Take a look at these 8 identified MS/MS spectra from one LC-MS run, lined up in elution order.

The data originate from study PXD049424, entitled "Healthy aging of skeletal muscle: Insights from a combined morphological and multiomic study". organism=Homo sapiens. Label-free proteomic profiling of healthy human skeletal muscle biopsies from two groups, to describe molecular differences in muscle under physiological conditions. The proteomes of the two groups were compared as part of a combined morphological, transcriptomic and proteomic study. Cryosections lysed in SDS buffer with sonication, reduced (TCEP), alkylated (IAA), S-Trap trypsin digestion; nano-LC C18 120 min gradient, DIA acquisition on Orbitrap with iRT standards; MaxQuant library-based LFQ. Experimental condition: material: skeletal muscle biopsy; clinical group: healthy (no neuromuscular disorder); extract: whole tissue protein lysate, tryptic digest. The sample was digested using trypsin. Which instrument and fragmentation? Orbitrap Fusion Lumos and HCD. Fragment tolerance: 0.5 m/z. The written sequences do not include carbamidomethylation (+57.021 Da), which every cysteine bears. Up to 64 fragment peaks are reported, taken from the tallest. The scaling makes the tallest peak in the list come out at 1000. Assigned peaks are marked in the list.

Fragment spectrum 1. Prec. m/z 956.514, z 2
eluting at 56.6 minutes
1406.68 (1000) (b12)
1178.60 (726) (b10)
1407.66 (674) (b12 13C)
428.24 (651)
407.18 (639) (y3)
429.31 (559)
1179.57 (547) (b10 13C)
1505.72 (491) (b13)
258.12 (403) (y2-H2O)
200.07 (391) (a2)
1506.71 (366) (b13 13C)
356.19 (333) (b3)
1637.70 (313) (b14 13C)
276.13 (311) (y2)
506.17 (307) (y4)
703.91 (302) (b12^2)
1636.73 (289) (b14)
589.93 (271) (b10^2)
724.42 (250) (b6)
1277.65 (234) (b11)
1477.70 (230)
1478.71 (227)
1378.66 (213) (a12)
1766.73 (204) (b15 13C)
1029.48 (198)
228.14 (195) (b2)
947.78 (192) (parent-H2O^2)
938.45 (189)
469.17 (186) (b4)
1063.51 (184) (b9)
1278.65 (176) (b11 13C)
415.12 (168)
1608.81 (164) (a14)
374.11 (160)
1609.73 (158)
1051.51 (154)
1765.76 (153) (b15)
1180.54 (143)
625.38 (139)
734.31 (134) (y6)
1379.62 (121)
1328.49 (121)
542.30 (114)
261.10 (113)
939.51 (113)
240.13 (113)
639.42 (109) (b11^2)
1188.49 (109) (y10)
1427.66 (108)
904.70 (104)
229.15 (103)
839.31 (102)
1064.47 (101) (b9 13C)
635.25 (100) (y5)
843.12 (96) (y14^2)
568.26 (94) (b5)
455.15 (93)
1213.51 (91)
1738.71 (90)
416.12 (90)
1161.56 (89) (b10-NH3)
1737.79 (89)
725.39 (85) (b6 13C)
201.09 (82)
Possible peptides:
  NIQIVRPLEDVEVMEK | 0.99
Molecular formula: C83H142N22O27S
Monoisotopic mass: 1911.0135 Da
Order not shown by the fragments: N1-I2, P7-E9

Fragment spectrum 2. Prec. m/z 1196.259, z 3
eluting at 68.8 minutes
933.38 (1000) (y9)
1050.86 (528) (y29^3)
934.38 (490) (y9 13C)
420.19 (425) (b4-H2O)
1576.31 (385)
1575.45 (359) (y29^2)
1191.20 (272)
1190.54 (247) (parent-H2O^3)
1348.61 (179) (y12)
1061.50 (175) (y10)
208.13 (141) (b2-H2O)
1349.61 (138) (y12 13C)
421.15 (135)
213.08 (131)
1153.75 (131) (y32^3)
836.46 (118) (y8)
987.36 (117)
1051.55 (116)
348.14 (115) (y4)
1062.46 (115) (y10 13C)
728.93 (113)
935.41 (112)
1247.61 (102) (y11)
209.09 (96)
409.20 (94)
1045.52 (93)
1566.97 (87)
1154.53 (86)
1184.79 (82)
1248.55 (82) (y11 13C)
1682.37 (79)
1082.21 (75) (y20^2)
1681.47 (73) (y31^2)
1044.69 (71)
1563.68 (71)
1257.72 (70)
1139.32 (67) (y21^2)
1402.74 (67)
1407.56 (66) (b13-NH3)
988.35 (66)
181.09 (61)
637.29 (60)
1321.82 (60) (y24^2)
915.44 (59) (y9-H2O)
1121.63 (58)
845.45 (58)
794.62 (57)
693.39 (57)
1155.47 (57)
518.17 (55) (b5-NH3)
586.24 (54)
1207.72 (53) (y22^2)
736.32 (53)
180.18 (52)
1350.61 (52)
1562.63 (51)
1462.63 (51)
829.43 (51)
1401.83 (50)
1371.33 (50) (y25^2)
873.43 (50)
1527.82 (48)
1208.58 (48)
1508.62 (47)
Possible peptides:
  QPPDPPVDVEVHNPTAEAMTITWKPPLYDGGSK | 0.90
Molecular formula: C161H244N40O51S
Monoisotopic mass: 3585.7450 Da
Order not shown by the fragments: P3-D4, P5-D8, E10-V11, P14-I21, P26-D29, G30-K33

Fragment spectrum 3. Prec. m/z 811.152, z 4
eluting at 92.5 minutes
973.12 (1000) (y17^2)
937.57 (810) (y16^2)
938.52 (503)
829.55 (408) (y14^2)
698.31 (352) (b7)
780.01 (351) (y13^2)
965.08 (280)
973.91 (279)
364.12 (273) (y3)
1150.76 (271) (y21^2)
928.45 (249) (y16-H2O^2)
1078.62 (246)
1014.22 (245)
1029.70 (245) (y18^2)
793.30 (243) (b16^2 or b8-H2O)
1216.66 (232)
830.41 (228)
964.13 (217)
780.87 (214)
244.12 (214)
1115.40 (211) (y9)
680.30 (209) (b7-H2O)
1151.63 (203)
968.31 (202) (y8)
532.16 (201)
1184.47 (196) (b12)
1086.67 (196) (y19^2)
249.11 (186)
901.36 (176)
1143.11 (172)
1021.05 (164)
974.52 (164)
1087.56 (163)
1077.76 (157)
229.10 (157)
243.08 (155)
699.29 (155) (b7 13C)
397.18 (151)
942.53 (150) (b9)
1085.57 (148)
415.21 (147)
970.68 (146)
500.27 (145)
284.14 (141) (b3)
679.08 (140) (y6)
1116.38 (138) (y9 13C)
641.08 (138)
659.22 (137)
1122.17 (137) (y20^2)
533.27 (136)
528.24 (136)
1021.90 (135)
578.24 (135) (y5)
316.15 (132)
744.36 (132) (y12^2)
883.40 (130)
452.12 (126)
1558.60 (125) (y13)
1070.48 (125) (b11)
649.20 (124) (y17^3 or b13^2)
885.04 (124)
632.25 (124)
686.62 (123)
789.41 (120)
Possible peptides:
  LGIPMSVLMGANIASEVADEKFCETTIGCK | 0.90
Molecular formula: C138H229N35O46S4
Monoisotopic mass: 3240.5539 Da
Order not shown by the fragments: L1-I3, P4-V7, L8-M9, S15-E16, D19-K21, C23-E24, T26-I27, G28-K30

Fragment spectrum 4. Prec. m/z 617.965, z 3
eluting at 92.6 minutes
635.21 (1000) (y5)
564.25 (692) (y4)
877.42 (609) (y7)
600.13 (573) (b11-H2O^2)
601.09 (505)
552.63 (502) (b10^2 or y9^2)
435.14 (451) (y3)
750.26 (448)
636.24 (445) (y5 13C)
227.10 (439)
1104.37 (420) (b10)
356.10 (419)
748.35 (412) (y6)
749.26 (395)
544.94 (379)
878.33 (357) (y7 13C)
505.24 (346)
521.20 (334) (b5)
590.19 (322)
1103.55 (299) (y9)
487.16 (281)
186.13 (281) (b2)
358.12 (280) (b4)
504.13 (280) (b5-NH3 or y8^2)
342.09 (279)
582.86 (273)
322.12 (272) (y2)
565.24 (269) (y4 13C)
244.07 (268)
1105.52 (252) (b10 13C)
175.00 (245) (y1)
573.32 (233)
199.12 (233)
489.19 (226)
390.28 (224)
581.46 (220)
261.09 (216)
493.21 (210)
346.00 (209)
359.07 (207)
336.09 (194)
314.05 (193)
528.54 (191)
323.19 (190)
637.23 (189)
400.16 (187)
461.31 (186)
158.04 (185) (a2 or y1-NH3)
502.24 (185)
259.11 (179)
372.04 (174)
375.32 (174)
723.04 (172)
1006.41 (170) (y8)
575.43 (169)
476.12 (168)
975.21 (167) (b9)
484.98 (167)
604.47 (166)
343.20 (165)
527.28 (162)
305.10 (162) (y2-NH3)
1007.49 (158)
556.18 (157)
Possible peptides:
  NADGYIDPEELAEIFR | 0.99
Molecular formula: C82H122N20O29
Monoisotopic mass: 1850.8687 Da
Order not shown by the fragments: N1-A2, D3-G4, I6-D7

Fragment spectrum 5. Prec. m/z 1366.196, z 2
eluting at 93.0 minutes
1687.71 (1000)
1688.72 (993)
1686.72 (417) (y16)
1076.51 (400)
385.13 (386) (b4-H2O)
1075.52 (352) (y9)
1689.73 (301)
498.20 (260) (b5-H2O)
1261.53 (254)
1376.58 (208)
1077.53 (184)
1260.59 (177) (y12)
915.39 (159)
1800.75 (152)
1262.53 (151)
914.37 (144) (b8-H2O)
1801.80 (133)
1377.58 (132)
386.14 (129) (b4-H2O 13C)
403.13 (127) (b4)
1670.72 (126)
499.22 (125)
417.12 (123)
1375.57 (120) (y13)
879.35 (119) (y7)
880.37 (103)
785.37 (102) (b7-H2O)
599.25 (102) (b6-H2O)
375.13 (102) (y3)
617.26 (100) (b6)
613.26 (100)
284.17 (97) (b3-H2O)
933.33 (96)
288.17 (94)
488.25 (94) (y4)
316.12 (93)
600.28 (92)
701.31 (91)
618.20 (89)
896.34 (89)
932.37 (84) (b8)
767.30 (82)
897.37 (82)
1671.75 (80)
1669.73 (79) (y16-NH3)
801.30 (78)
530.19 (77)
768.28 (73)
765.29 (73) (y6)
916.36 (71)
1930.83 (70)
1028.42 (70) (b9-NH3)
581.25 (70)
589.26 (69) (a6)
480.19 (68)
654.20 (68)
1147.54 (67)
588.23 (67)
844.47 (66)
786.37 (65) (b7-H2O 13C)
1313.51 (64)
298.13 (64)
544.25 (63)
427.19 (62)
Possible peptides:
  DSVTITWEIPTIDGGAPVNNYIVEK | 0.90
Molecular formula: C123H191N29O41
Monoisotopic mass: 2730.3752 Da
Order not shown by the fragments: D1-T4, I5-T6, W7-E8, P10-I12, G14-A16, P17-V18, N20-Y21, V23-K25

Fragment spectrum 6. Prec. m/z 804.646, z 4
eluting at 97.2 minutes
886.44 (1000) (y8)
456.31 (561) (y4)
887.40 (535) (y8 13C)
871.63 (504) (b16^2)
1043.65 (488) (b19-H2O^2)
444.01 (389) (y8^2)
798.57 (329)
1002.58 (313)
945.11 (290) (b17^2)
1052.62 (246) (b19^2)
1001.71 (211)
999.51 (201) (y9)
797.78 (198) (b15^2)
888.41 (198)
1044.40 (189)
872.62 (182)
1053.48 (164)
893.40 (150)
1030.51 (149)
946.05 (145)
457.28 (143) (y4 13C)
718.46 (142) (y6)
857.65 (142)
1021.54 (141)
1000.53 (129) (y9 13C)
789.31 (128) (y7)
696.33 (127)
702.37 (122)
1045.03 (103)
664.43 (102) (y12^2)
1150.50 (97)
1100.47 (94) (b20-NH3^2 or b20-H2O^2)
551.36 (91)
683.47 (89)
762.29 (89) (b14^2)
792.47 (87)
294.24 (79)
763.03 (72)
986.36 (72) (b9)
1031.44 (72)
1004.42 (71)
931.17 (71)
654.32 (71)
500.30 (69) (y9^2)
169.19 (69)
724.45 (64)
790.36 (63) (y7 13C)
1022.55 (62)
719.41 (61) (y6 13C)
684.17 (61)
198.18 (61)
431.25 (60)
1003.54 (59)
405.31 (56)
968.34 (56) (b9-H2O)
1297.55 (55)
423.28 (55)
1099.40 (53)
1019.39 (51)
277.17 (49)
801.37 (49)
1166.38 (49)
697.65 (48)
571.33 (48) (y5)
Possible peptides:
  GYLEDEHAAAHAEEAFFNTILPAFDPALR | 0.90
Molecular formula: C147H211N37O45
Monoisotopic mass: 3214.5360 Da
Order not shown by the fragments: G1-A9, A10-E14, N18-T19, P26-R29

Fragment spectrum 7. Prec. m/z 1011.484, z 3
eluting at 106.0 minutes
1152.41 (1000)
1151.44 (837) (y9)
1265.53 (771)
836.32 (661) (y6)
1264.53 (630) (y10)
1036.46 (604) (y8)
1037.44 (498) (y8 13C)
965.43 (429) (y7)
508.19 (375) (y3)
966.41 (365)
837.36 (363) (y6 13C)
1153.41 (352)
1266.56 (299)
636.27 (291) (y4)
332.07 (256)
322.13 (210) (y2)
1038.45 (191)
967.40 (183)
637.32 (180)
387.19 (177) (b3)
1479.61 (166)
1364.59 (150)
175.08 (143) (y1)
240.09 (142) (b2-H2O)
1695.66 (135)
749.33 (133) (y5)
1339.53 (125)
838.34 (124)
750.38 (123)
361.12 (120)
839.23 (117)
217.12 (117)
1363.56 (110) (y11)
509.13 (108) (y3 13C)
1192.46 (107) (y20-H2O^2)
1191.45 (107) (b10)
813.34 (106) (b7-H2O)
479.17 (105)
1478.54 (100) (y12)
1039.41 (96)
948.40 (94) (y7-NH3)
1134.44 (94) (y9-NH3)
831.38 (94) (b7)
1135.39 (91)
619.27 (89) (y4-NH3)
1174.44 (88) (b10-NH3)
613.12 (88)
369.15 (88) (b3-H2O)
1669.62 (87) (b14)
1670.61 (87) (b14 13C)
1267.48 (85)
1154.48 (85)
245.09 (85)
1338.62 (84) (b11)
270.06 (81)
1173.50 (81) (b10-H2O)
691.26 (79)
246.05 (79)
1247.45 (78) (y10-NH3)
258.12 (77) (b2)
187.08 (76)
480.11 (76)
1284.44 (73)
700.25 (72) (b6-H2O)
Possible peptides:
  EKEPFSLSCLFSEDVLDAESIQWFR | 0.99
Molecular formula: C137H202N32O44S
Monoisotopic mass: 3031.4273 Da
Order not shown by the fragments: E1-K2, P4-L7, S8-L10, S12-E13

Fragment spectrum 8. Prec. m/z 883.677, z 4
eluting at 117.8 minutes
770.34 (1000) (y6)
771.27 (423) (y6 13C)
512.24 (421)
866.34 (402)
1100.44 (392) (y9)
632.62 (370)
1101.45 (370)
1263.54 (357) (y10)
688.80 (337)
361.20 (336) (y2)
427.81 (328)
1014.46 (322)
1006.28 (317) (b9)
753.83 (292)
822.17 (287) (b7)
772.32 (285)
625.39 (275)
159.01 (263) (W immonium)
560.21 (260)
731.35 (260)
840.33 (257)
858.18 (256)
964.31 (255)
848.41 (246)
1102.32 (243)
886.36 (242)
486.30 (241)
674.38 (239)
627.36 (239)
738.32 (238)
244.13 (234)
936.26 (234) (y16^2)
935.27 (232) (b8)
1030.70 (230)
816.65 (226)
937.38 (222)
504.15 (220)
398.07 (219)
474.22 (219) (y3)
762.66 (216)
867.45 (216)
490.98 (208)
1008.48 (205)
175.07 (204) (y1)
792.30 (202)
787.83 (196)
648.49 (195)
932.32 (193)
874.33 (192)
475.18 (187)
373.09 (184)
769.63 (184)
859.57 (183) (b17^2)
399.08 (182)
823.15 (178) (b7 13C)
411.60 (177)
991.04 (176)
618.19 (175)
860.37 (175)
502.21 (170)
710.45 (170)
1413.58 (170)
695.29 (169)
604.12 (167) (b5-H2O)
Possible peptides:
  FDTEEEAIAIANAADVGLAGYFYSQDPAQIWR | 0.90
Molecular formula: C160H231N39O52
Monoisotopic mass: 3530.6630 Da
Order not shown by the fragments: F1-A7, I10-V16, L18-F22, S24-D26, P27-Q29